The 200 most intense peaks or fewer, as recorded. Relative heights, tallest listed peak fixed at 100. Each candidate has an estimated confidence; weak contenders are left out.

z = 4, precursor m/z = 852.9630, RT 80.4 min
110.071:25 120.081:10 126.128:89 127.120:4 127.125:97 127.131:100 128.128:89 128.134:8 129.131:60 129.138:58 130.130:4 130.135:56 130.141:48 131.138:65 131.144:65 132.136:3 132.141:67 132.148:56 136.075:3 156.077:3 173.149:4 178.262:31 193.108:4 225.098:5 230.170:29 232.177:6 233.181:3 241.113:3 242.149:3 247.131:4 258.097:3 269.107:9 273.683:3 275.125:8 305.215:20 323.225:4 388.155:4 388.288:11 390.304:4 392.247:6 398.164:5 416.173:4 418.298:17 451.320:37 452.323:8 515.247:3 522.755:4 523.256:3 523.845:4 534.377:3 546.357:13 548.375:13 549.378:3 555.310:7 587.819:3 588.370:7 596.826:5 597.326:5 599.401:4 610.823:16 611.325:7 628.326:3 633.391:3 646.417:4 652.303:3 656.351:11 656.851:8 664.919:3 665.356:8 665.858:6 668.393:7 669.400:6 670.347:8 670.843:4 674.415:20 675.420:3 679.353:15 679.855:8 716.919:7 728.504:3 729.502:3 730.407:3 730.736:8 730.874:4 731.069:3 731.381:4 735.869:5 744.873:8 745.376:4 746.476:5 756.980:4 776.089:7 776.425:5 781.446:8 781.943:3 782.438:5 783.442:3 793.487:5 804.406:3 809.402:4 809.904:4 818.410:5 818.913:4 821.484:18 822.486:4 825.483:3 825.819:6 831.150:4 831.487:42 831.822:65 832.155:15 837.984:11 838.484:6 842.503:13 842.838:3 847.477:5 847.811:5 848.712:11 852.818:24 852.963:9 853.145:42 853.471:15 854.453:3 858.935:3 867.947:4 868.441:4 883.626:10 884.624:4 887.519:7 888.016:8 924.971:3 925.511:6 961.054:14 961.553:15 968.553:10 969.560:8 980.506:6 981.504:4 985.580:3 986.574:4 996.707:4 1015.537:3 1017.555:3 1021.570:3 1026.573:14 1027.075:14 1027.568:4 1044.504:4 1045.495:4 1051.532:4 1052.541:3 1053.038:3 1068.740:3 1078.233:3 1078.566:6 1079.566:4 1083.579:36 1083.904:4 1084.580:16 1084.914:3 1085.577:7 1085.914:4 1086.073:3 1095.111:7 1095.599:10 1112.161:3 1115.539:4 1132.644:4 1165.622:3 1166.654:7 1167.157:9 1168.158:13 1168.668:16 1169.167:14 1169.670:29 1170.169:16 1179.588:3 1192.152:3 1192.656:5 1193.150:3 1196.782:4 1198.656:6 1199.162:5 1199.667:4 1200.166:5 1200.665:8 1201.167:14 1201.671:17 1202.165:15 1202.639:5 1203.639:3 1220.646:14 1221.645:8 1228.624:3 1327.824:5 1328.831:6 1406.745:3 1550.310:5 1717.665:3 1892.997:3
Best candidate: (tmtpro)-LQQFFN(deam)HHMFVLEQEEYK(tmtpro)K(tmtpro) (0.99)
Theoretical neutral mass: 3407.8158 Da; Error: +2.1 ppm; Share of listed intensity explained: 64%; Bonds covered: 17 of 18; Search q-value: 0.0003; Observed mass: 3407.823 Da; Order taken from the database: Q14-E15
Fragment annotation:
immonium H: 110.07
immonium F: 120.08
reporter ion: 126.13
reporter ion: 127.12
reporter ion: 127.13
reporter ion: 127.13
reporter ion: 128.13
reporter ion: 128.13
reporter ion: 129.13
reporter ion: 129.14
reporter ion: 130.13
reporter ion: 130.14
reporter ion: 130.14
reporter ion: 131.14
reporter ion: 131.14
reporter ion: 132.14
reporter ion: 132.14
reporter ion: 132.15
immonium Y: 136.08
int(HM-CO): 241.11
int(HH-CO): 247.13
int(HM): 269.11
int(HH): 275.13
whole tag: 305.22
a1: 390.30
int(HMF): 416.17
b1: 418.30
y1: 451.32
y1 13C: 452.32
int(HMFV): 515.25
y3²⁺: 523.85
b2: 546.36
y4²⁺: 588.37
b7²⁺: 610.82
b7²⁺ 13C: 611.33
a3: 646.42
b8-H2O²⁺: 670.35
b8-H2O²⁺ 13C: 670.84
b3: 674.42
b3 13C: 675.42
b8²⁺: 679.35
b8²⁺ 13C: 679.86
y6²⁺: 716.92
y12³⁺: 730.41
b9-H2O²⁺: 735.87
b9²⁺: 744.87
b9²⁺ 13C: 745.38
y13³⁺: 776.09
y13³⁺ 13C: 776.43
y7²⁺: 781.45
y7²⁺ 13C: 781.94
y7²⁺ 13C2: 782.44
a4: 793.49
b10-H2O²⁺: 809.40
b10-H2O²⁺ 13C: 809.90
b10²⁺: 818.41
b10²⁺ 13C: 818.91
b4: 821.48
b4 13C: 822.49
y8²⁺: 837.98
y8²⁺ 13C: 838.48
precursor-NH3⁴⁺: 848.71
precursor⁴⁺: 852.96
int(EEYK(tmtpro)): 854.45
b11-H2O²⁺: 858.94
b11²⁺: 867.95
b11²⁺ 13C: 868.44
y2: 883.63
y2 13C: 884.62
y9²⁺: 887.52
y9²⁺ 13C: 888.02
y10²⁺: 961.05
y10²⁺ 13C: 961.55
b5: 968.55
b5 13C: 969.56
y11-H2O²⁺: 1017.56
y11²⁺: 1026.57
y11²⁺ 13C: 1027.08
y11²⁺ 13C2: 1027.57
b6: 1083.58
b6 13C: 1084.58
b6 13C2: 1085.58
y12²⁺: 1095.11
b7-H2O: 1202.64
b7-H2O 13C: 1203.64
b7: 1220.65
b7 13C: 1221.65

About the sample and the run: The sample material stems from Mus musculus. Conditions of this sample: material: heart. Enzyme: trypsin. The instrument in this experiment was Orbitrap Fusion Lumos; ions were fragmented by HCD.